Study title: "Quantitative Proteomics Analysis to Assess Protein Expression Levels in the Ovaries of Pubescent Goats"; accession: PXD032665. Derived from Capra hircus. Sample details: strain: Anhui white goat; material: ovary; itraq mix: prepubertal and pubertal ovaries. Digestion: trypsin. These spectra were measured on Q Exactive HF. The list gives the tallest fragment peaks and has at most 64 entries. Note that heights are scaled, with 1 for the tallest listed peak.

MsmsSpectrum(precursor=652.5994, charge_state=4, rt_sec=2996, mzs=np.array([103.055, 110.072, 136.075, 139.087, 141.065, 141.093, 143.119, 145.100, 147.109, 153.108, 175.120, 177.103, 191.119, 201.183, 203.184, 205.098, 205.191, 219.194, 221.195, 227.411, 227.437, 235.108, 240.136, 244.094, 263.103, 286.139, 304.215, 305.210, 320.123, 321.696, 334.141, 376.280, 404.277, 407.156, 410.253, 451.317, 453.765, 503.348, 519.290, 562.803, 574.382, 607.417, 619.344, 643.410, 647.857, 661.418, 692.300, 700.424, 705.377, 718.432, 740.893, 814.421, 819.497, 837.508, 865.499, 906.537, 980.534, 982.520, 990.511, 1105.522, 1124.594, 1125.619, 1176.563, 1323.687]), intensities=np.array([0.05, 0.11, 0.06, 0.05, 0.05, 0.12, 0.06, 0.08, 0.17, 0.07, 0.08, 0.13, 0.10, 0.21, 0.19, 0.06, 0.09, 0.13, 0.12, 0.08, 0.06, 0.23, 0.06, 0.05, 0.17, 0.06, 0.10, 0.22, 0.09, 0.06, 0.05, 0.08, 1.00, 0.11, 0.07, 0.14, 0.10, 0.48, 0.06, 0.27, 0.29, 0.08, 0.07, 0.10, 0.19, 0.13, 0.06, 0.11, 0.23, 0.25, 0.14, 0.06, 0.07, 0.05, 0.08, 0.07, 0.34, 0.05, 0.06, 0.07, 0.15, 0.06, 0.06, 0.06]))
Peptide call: (itraq8)-VVASGFDFAN(deam)GISMSPDRK(itraq8)
Assignment confidence: 98%
Not ruled out: none
Calculated mass: 2606.3624 Da; Precursor mass error: +2.3 ppm; Intensity explained: 71%; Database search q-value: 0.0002; Neutral mass: 2606.368 Da; Order not fixed by the main ion series: P16-D17
Peak labels: 404.277 = b1 | 503.348 = b2 | 980.534 = b7 | 574.382 = b3 | 562.803 = y7^2+ | 718.432 = b5 | 235.108 = internal FD-28 | 705.377 = y10^2+ | 305.210 = tag ion | 647.857 = y9^2+ | 263.103 = internal FD | 1124.594 = y7 | 740.893 = y11^2+ | 451.317 = y1 | 177.103 = internal GF-28 | 661.418 = b4 | 700.424 = b5-18 | 407.156 = internal SGFD | 304.215 = y2^2+ | 453.765 = y5^2+ | 643.410 = b4-18 | 320.123 = internal GFD | 376.280 = a1 | 607.417 = y2 | 865.499 = b6 | 819.497 = y4 | 906.537 = y5 | 619.344 = y8^2+ | 410.253 = y4^2+ | 814.421 = y12^2+ | 205.098 = internal GF | 519.290 = y6^2+ | 286.139 = internal N(deam)GI | 837.508 = a6 | 334.141 = internal DFA | 244.094 = internal AN(deam)G